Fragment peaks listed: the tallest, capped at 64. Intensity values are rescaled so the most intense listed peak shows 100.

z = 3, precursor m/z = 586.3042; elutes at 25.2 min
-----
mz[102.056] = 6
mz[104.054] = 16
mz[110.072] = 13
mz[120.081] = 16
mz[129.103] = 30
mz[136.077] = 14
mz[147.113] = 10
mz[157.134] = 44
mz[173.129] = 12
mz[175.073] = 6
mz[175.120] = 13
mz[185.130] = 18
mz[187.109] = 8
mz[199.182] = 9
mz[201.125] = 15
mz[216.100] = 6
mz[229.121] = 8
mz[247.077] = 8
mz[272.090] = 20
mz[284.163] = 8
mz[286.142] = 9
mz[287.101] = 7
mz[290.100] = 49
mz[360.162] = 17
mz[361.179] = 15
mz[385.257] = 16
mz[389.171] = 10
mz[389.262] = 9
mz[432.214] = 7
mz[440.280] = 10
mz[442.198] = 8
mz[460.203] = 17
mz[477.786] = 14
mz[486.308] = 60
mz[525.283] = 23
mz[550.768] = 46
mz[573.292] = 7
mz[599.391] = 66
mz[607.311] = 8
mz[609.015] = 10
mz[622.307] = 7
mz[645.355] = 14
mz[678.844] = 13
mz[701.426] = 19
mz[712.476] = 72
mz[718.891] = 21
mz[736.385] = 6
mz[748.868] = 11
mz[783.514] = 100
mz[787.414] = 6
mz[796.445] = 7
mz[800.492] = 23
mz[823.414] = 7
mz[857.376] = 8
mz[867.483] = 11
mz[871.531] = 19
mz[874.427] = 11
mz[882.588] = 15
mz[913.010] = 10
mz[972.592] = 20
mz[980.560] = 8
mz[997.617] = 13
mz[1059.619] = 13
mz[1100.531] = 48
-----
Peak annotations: 147.113 -> y1 +K, 486.308 -> y4 +NKP, 874.427 -> y8, 1100.531 -> y10 +PE, 550.768 -> y10^2, 607.311 -> y11^2 +I, 185.130 -> b2 +AL, 129.103 -> y1-H2O, 157.134 -> a2, 360.162 -> internal LDM, 102.056 -> imm E, 104.054 -> imm M
Peptide: ALLDMIPEGSEDNKPK
ID confidence: highly likely, 90%
Modified residues: none
Formula: C75H125N19O27S
Theoretical neutral mass: 1755.8713 Da
Species: Acididesulfobacillus acetoxydans
Neutral mass: 1755.891 Da
Order not shown by the fragments: A1-L2, L3-M5, P7-E8, G9-D12, N13-P15
Apparently also in the isolation window: SSDVALITPLR, charge 2, m/z 586.34; its peaks: 175.073 -> b2, 175.120 -> y1, 290.100 -> b3, 385.257 -> y3, 389.171 -> b4, 573.292 -> b6, 599.391 -> y5, 712.476 -> y6, 783.514 -> y7, 882.588 -> y8, 997.617 -> y9

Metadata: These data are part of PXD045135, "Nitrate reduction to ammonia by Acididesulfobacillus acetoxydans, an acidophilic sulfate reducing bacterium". The sample was sourced from Acididesulfobacillus acetoxydans. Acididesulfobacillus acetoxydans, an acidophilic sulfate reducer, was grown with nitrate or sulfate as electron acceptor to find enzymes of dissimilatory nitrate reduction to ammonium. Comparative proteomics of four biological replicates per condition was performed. Conditions of this sample: strain: DSM 29876; material: cells; medium: anoxic basal medium with glycerol and yeast extract; time: mid-exponential phase; treatment: nitrate as electron acceptor (20 mM nitrate). Peptides were produced with trypsin as the protease. MS2 spectra: HCD, acquired on Orbitrap Exploris 480.